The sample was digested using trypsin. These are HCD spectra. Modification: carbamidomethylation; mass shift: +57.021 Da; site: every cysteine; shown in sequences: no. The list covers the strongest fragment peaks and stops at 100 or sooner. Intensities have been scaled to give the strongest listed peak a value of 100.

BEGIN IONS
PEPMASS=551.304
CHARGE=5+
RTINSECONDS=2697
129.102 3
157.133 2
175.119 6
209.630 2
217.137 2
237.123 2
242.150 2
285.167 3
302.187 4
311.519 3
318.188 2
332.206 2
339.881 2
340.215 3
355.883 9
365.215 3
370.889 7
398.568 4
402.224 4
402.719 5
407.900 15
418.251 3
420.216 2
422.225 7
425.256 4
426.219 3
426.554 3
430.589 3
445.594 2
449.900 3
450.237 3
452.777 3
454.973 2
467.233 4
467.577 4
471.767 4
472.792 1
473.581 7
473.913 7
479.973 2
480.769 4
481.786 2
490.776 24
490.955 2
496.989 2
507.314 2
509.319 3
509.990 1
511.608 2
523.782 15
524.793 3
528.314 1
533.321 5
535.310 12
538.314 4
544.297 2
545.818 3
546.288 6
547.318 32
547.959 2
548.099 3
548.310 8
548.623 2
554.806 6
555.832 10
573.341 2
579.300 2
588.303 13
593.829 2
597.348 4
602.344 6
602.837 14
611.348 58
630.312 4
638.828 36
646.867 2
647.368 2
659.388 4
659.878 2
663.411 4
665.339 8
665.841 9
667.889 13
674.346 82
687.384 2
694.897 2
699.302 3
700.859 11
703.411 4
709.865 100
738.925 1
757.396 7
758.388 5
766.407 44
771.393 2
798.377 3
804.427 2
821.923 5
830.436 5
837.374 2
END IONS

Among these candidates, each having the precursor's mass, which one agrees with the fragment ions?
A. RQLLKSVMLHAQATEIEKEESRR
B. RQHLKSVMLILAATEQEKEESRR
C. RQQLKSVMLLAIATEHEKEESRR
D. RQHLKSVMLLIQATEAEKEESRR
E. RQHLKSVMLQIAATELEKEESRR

Answer: E

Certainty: 99%
Fragment assignments: 175.12 y1+ | 209.63 y3++ | 242.15 internal LQ | 285.17 b2+ | 332.21 b5++ | 365.22 b9+++ | 402.72 y6++ | 407.90 b10+++ | 418.25 y3+ | 422.23 b3+ | 425.26 b7++ | 426.22 y10+++ | 426.55 y10+++ 13C | 445.59 b11+++ | 449.90 y11+++ | 450.24 y11+++ 13C | 473.58 y12+++ | 473.91 y12+++ 13C | 490.78 b8++ | 507.31 a4+ | 523.78 y8++ | 535.31 b4+ | 538.31 b9-H2O++ | 547.32 b9++ | 579.30 y9-H2O++ | 588.30 y9++ | 602.34 b10-H2O++ | 602.84 b10-NH3++ | 611.35 b10++ | 630.31 y10-NH3++ | 638.83 y10++ | 665.34 y11-H2O++ | 665.84 y11-H2O++ 13C | 667.89 b11++ | 674.35 y11++ | 694.90 b12-NH3++ | 700.86 y12-H2O++ | 703.41 b12++ | 709.87 y12++ | 738.93 b13++ | 757.40 y13-H2O++ | 766.41 y13++ | 804.43 y6+ | 821.92 y14-NH3++ | 830.44 y14++